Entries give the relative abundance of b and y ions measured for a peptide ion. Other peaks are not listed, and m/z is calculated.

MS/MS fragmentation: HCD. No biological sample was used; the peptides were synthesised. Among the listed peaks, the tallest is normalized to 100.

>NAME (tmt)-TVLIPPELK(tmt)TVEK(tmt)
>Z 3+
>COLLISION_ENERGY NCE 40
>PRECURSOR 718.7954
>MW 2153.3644
peak mz Abundance Ion
1 331.218 28 b(1)
2 376.276 17 y(1)
3 430.286 48 b(2)
4 505.318 10 y(2)
5 531.850 4 y(5)(2+)
6 543.370 100 b(3)
7 588.392 11 y(6)(2+)
8 604.387 8 y(3)
9 652.913 4 y(7)(2+)
10 656.454 49 b(4)
11 701.440 20 y(8)(2+)
12 705.434 16 y(4)
13 725.476 2 b(9)(2+)
14 749.966 74 y(9)(2+)
15 776.000 1 b(10)(2+)
16 806.508 5 y(10)(2+)
17 1062.692 5 y(5)
18 1175.776 3 y(6)
19 1304.819 2 y(7)
20 1401.872 7 y(8)
21 1498.925 16 y(9)

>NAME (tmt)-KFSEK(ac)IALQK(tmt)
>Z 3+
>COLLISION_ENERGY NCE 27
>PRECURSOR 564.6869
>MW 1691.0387
peak mz Abundance Ion
1 252.671 10 y(2)(2+)
2 309.213 12 y(3)(2+)
3 344.731 5 y(4)(2+)
4 376.276 76 y(1)
5 401.273 6 y(5)(2+)
6 446.260 52 b(5)(2+)
7 486.326 9 y(6)(2+)
8 502.803 41 b(6)(2+)
9 504.334 100 y(2)
10 505.334 34 b(2)
11 538.321 57 b(7)(2+)
12 592.366 6 b(3)
13 594.363 2 y(8)(2+)
14 594.863 12 b(8)(2+)
15 617.418 58 y(3)
16 688.456 71 y(4)
17 721.408 12 b(4)
18 801.540 12 y(5)
19 891.514 26 b(5)
20 1004.598 9 b(6)
21 1075.635 5 b(7)

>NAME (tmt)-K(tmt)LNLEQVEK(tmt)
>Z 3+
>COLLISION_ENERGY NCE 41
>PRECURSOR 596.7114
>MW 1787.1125
peak mz Abundance Ion
1 294.218 25 b(1)(2+)
2 350.760 17 b(2)(2+)
3 376.276 56 y(1)
4 407.781 100 b(3)(2+)
5 464.323 23 b(4)(2+)
6 505.318 76 y(2)
7 528.845 76 b(5)(2+)
8 587.428 20 b(1)
9 592.874 59 b(6)(2+)
10 604.387 43 y(3)
11 642.408 11 b(7)(2+)
12 700.512 6 b(2)
13 706.929 5 b(8)(2+)
14 732.445 27 y(4)
15 814.555 16 b(3)
16 861.488 17 y(5)
17 927.639 9 b(4)
18 974.572 10 y(6)
19 1056.682 17 b(5)
20 1088.615 6 y(7)
21 1184.740 10 b(6)
22 1201.699 7 y(8)
23 1412.851 3 b(8)

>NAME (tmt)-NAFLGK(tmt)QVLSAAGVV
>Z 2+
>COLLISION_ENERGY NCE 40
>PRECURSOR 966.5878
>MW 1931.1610
peak mz Abundance Ion
1 118.086 1 y(1)
2 217.155 3 y(2)
3 344.213 47 b(1)
4 345.213 5 y(4)
5 415.250 45 b(2)
6 416.250 4 y(5)
7 562.319 46 b(3)
8 609.374 100 b(7)(2+)
9 658.908 75 b(8)(2+)
10 675.403 28 b(4)
11 715.450 60 b(9)(2+)
12 732.424 11 b(5)
13 758.966 68 b(10)(2+)
14 759.466 36 y(13)(2+)
15 794.485 30 b(11)(2+)
16 794.985 17 y(14)(2+)
17 830.003 21 b(12)(2+)
18 858.514 21 b(13)(2+)
19 1089.682 6 b(6)
20 1200.751 3 y(10)
21 1217.741 7 b(7)
22 1257.773 2 y(11)
23 1316.809 3 b(8)

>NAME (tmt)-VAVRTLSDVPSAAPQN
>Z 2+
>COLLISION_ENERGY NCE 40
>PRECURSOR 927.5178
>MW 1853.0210
peak mz Abundance Ion
1 133.061 3 y(1)
2 261.119 24 y(2)
3 329.239 20 b(1)
4 358.172 79 y(3)
5 400.276 19 b(2)
6 429.209 6 y(4)
7 499.344 14 b(3)
8 536.322 100 b(8)(2+)
9 585.856 15 b(9)(2+)
10 634.382 13 b(10)(2+)
11 655.445 5 b(4)
12 677.898 31 b(11)(2+)
13 713.417 13 b(12)(2+)
14 748.935 5 b(13)(2+)
15 756.493 2 b(5)
16 869.577 1 b(6)
17 956.609 2 b(7)
18 1071.636 70 b(8)
19 1170.704 6 b(9)
20 1354.789 3 b(11)
21 1425.826 3 b(12)
22 1496.863 1 b(13)

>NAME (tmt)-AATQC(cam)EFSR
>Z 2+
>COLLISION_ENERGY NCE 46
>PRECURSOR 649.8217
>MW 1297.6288
peak mz Abundance Ion
1 175.119 100 y(1)
2 262.151 19 y(2)
3 301.207 47 b(1)
4 372.244 48 b(2)
5 409.219 34 y(3)
6 473.292 47 b(3)
7 538.262 6 y(4)
8 601.351 53 b(4)
9 698.293 14 y(5)
10 761.381 14 b(5)
11 890.424 15 b(6)
12 927.399 9 y(7)

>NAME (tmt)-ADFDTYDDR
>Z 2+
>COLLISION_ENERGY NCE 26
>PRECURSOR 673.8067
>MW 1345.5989
peak mz Abundance Ion
1 175.119 39 y(1)
2 290.146 100 y(2)
3 301.207 5 b(1)
4 405.173 2 y(3)
5 416.234 24 b(2)
6 563.303 3 b(3)
7 669.284 43 y(5)
8 678.330 48 b(4)
9 779.377 8 b(5)
10 784.311 2 y(6)
11 931.379 17 y(7)
12 942.441 6 b(6)
13 1046.406 5 y(8)
14 1057.468 82 b(7)
15 1172.495 27 b(8)

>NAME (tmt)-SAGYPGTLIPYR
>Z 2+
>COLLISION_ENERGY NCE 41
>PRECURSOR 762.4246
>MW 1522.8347
peak mz Abundance Ion
1 175.119 65 y(1)
2 317.202 37 b(1)
3 338.182 5 y(2)
4 388.239 26 b(2)
5 435.235 51 y(3)
6 445.261 64 b(3)
7 548.319 10 y(4)
8 608.324 100 b(4)
9 661.403 7 y(5)
10 705.377 2 b(5)
11 863.446 44 b(7)
12 916.525 33 y(8)
13 976.530 20 b(8)
14 1079.588 4 y(9)
15 1089.614 5 b(9)
16 1136.610 13 y(10)
17 1207.647 11 y(11)

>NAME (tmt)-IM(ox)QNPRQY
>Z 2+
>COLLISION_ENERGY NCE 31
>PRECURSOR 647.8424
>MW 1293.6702
peak mz Abundance Ion
1 182.081 9 y(1)
2 310.140 12 y(2)
3 343.254 63 b(1)
4 490.290 10 b(2)
5 493.276 53 b(6)(2+)
6 557.305 45 b(7)(2+)
7 563.294 62 y(4)
8 618.348 25 b(3)
9 677.337 19 y(5)
10 732.391 100 b(4)
11 805.395 32 y(6)
12 952.431 38 y(7)

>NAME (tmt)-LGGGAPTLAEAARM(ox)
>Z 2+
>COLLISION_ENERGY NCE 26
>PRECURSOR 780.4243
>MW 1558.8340
peak mz Abundance Ion
1 166.053 9 y(1)
2 322.154 4 y(2)
3 343.254 100 b(1)
4 393.191 7 y(3)
5 400.276 20 b(2)
6 457.297 13 b(3)
7 464.229 46 y(4)
8 514.319 16 b(4)
9 585.356 68 b(5)
10 593.271 4 y(5)
11 664.308 8 y(6)
12 697.901 83 b(13)(2+)
13 783.456 12 b(7)
14 896.540 11 b(8)
15 967.577 10 b(9)
16 975.493 19 y(9)
17 1096.620 20 b(10)
18 1103.551 2 y(11)
19 1217.594 13 y(13)
20 1238.694 4 b(12)